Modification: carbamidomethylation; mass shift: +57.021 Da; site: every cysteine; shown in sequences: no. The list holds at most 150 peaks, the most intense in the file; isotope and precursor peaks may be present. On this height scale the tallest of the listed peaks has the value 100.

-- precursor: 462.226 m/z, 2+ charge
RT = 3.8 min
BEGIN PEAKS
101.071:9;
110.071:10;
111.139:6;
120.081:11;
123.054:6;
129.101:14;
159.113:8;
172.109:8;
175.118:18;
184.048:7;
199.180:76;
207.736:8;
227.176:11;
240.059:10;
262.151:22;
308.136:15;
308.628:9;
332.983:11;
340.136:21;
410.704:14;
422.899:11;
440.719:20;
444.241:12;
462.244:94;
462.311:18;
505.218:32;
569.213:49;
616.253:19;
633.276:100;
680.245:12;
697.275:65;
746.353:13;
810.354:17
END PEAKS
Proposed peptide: LLQCM(ox)SR, probability 99%
Modifications: oxidation on M5
Theoretical neutral mass: 922.4365 Da
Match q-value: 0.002
Neutral mass: 922.437 Da
Residues the ladder does not order: C4-M5
Labelled peaks: y(1) 175.118, y(2) 262.151, y(4) 569.213, y(5) 697.275, y(6) 810.354, b(2) 227.176, y(4)-CH4SO 505.218, y(5)-CH4SO 633.276, y(5)-NH3 680.245, y(5)-H2O++ 340.136, y(6)-CH4SO 746.353, a(2) 199.180, imm. Q 101.071

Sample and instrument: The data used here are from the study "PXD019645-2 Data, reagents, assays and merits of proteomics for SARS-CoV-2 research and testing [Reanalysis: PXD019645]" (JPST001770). Protease used: trypsin. The experiment used Orbitrap Fusion Lumos as its mass spectrometer.